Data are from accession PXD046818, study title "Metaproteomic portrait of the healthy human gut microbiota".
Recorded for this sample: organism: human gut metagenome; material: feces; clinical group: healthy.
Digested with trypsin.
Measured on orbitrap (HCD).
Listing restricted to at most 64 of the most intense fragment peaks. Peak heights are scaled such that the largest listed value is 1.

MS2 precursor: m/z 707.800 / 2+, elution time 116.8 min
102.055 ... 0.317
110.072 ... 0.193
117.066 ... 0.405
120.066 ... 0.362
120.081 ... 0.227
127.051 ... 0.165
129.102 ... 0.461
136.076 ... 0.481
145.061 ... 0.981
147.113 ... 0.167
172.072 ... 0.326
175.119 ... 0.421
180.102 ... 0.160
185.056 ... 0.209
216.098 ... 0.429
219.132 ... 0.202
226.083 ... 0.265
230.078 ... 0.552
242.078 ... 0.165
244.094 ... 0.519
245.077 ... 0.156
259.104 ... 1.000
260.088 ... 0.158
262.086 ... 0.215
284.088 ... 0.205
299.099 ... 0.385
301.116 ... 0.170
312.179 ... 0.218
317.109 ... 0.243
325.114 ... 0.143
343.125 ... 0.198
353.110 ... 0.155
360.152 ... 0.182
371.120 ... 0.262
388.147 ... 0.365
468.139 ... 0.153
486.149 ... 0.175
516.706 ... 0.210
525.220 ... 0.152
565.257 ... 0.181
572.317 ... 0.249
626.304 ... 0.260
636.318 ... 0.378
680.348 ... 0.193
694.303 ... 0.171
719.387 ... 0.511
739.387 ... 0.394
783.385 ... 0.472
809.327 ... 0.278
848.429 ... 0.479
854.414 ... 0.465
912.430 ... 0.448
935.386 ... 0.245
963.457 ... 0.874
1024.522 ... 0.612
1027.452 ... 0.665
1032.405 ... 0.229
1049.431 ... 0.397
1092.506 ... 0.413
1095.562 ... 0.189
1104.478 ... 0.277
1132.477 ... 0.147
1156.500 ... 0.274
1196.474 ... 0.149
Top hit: SGNEDEFRNM(ox)VT, probability 99%
Chemical formula: C56H87N17O24S; Calculated monoisotopic mass: 1413.5831 Da; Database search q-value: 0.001; Termini: one end was not made by the enzyme
Labelled peaks:
120.07  y1
219.13  y2
636.32  y5
783.39  y6
912.43  y7
1027.45  y8
1156.50  y9
145.06  b2
259.10  b3
388.15  b4
935.39  b8
1049.43  b9
525.22  b9^2+
1196.47  b10
102.06  y1-18
572.32  y5-64
719.39  y6-64
848.43  y7-64
963.46  y8-64
1092.51  y9-64
127.05  b2-18
242.08  b3-17
371.12  b4-17
486.15  b5-17
1032.41  b9-17
516.71  b9-17^2+
117.07  a2
360.15  a4
301.12  int(GNE)
565.26  int(FRNM(ox))
120.08  immonium F